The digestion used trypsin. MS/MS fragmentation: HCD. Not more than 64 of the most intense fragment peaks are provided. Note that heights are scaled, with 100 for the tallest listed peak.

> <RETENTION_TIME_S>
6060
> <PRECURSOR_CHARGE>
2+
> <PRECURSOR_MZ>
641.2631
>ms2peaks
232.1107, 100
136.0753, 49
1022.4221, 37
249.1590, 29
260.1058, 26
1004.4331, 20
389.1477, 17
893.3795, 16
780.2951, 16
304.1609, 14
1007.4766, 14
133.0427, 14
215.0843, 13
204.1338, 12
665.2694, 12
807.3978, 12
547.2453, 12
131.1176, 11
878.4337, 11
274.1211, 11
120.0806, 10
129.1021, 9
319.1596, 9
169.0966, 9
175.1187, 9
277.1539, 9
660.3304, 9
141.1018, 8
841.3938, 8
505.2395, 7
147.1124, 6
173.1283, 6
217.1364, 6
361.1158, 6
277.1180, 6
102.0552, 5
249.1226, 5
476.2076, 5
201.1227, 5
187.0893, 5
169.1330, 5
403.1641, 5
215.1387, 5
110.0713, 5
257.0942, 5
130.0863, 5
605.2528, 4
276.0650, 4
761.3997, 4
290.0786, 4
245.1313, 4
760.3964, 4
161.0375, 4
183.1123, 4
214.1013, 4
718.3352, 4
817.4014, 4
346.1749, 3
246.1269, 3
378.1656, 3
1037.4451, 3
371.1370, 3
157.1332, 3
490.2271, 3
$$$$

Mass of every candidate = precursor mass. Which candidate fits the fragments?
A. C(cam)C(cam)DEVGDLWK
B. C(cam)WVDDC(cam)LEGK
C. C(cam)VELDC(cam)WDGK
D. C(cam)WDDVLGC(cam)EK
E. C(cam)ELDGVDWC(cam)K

C (C(cam)VELDC(cam)WDGK). b and y ions matched to peaks: 1 for A, 2 for B, 10 for C, 1 for D and 3 for E.

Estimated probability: 99%
Ions assigned:
147.1124,y1
204.1338,y2
319.1596,y3
505.2395,y4
665.2694,y5
780.2951,y6
893.3795,y7
1022.4221,y8
260.1058,b2
389.1477,b3
129.1021,y1-H2O
130.0863,y1-NH3
371.1370,b3-H2O
133.0427,a1
232.1107,a2
276.0650,int. DC(cam)
102.0552,immonium E